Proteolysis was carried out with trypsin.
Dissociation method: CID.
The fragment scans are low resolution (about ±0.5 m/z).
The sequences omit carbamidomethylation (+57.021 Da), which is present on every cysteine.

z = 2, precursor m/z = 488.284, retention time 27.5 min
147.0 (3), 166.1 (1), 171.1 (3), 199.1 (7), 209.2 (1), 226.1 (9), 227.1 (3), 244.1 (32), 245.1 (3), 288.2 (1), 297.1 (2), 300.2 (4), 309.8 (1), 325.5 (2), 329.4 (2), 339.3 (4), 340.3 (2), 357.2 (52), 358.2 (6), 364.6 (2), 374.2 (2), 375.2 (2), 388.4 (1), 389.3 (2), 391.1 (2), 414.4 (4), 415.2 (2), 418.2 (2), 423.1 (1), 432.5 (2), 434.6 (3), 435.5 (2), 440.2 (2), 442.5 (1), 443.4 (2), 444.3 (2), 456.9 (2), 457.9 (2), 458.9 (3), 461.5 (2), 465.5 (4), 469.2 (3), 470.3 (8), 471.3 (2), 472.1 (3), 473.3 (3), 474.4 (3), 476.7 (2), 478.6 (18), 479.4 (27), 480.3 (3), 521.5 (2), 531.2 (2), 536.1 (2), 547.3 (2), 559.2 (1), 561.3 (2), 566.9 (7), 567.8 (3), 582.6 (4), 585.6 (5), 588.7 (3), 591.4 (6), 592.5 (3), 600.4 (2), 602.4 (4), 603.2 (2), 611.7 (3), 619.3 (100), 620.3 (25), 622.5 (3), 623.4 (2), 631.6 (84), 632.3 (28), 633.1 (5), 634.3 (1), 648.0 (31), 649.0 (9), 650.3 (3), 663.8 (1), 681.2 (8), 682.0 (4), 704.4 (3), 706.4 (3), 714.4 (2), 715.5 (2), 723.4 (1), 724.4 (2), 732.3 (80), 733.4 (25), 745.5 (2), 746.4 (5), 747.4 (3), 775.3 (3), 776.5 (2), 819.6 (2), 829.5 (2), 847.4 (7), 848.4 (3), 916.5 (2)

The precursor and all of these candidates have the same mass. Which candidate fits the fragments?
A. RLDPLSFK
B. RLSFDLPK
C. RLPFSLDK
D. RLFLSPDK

B, sequence RLSFDLPK.

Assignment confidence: 99%
Assignments: [(147.0, "y1"), (244.1, "y2"), (619.3, "y5"), (706.4, "y6"), (732.3, "b6"), (226.1, "y2-H2O"), (714.4, "b6-H2O"), (704.4, "a6"), (357.2, "y3 or b3"), (479.4, "prec-H2O++"), (620.3, "y5 13C"), (733.4, "b6 13C")]